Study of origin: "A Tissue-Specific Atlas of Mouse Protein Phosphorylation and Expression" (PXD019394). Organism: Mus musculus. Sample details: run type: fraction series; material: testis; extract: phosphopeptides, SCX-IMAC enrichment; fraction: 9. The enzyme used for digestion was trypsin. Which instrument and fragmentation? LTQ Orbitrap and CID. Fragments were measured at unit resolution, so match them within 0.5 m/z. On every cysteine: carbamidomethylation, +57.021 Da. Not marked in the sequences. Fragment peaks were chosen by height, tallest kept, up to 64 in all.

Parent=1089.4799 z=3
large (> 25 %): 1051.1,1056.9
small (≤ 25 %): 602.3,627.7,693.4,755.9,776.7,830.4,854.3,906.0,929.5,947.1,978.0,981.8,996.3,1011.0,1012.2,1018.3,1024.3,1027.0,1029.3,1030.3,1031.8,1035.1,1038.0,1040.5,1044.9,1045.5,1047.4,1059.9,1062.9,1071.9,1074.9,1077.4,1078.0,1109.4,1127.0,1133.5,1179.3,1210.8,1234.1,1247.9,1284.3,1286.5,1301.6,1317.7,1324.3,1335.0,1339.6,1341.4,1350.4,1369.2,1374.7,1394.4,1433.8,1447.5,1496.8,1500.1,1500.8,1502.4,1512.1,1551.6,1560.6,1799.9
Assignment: GPLNSESSNQSLCSVGS[Phospho]LS[Phospho]DKEVETPEKK
Probability: 45%
Also possible: GPLNSESSNQSLCS[Phospho]VGSLS[Phospho]DKEVETPEKK, probability 25%; GPLNSESSNQSLCS[Phospho]VGS[Phospho]LSDKEVETPEKK, probability 10%
The site of the modification is ambiguous.
Observed mass: 3265.418 Da
Assignments for the first candidate:
1056.9  parent-H3PO4³⁺
1024.3  b19-H2O²⁺ or b19-NH3²⁺
1027.0  y17²⁺
1500.1  y26²⁺
1286.5  y23-H3PO4²⁺
602.3  y5
1078.0  y19-H3PO4²⁺
1799.9  b18-H3PO4